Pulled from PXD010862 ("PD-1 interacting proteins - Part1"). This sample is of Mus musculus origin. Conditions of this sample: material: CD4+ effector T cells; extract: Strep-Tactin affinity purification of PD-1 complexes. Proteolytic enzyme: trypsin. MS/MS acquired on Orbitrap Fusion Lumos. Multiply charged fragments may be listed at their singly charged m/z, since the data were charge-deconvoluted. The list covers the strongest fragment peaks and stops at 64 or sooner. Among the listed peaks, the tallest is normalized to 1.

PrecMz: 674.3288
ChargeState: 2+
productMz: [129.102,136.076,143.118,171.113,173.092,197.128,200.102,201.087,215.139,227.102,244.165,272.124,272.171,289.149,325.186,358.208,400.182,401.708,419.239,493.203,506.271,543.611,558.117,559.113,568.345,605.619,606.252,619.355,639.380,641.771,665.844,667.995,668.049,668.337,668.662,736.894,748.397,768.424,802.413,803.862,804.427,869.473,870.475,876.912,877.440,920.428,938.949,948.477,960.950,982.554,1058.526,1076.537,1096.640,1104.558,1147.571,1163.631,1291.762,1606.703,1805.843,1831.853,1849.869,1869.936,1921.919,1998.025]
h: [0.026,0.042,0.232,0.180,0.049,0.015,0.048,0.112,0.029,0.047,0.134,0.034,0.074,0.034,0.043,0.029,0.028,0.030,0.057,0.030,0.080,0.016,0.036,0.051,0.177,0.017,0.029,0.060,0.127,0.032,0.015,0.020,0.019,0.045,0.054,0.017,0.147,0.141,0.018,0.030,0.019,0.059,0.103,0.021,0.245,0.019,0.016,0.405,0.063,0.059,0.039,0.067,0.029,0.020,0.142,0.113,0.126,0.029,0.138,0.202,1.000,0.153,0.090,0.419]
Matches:
  AEAQAEELSFPR (0.99)
Elemental formula: C58H90N16O21
Calculated mass: 1346.6466 Da
Error: -2.7 ppm
Matched intensity: 26%
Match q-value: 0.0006
Order not shown by the fragments: A1-E2, P11-R12
Annotated peaks: {"272.17": "y2", "419.24": "y3", "506.27": "y4", "619.36": "y5", "748.40": "y6", "877.44": "y7", "948.48": "y8", "1076.54": "y9", "1147.57": "y10", "201.09": "b2", "272.12": "b3", "400.18": "b4", "1058.53": "y9-H2O", "173.09": "a2"}